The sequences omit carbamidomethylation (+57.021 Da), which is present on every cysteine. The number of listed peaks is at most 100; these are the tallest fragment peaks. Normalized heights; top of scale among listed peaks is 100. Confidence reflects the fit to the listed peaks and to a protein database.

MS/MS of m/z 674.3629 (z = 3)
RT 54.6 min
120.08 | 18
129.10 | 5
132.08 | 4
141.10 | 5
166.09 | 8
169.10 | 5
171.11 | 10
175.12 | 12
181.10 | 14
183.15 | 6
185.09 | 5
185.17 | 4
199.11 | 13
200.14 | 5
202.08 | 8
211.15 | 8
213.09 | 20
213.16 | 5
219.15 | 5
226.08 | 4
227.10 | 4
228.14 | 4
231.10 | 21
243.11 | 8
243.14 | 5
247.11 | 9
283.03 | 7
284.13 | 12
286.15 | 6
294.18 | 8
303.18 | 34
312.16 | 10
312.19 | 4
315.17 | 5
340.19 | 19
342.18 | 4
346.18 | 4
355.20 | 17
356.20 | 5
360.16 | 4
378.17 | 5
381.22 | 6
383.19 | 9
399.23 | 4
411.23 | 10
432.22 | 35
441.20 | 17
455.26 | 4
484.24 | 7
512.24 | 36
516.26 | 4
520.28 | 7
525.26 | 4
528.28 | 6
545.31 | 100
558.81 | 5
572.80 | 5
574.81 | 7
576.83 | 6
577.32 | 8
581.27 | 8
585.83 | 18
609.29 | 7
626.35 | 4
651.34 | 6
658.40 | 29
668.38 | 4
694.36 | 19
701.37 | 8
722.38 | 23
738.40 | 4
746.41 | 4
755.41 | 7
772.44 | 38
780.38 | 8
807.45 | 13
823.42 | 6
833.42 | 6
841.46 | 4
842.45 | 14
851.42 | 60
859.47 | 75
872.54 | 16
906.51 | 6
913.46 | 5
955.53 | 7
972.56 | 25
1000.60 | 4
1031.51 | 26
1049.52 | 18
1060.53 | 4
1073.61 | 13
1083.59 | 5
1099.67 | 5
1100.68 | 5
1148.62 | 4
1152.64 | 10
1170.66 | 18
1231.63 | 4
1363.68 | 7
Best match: APDVEPLEPTLSNIIEQR
Reliability: very strong, 98%
Other contenders: -
PTMs: none; Chemical formula: C88H145N23O31; Theoretical neutral mass: 2020.0477 Da; Error: +9.5 ppm; Species: Homo sapiens; Stretches of unproven order: A1-P2
Assignments:
mz,ion
175.12,y1
303.18,y2
432.22,y3
545.31,y4
658.40,y5
772.44,y6
859.47,y7
972.56,y8
1073.61,y9
1170.66,y10
585.83,y10²⁺
169.10,b2
284.13,b3
383.19,b4
512.24,b5
609.29,b6
722.38,b7
851.42,b8
1049.52,b10
1363.68,b13
286.15,y2-NH3
528.28,y4-NH3
841.46,y7-H2O
842.45,y7-NH3
955.53,y8-NH3
1152.64,y10-H2O
576.83,y10-H2O²⁺
577.32,y10-NH3²⁺
746.41,y13-H2O²⁺
833.42,b8-H2O
1031.51,b10-H2O
1231.63,b12-H2O
141.10,a2
355.20,a4
484.24,a5
823.42,a8
171.11,int(PT-CO)
181.10,int(PT-H2O)
183.15,int(PL-CO)
185.09,int(PD-CO)
199.11,int(PT)
200.14,int(NI-CO)
202.08,int(SN)
211.15,int(PL)
213.09,int(PD)
227.10,int(EP)
228.14,int(NI)
243.14,int(LE)
294.18,int(PTL-H2O)
312.16,int(PDV)
312.19,int(PTL)
315.17,int(LSN)
340.19,int(EPL)
399.23,int(PTLS)
441.20,int(PDVE)
626.35,int(PTLSNI)
651.34,int(PDVEPL)

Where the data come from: Material from Homo sapiens was analysed. Ion dissociation was performed by HCD.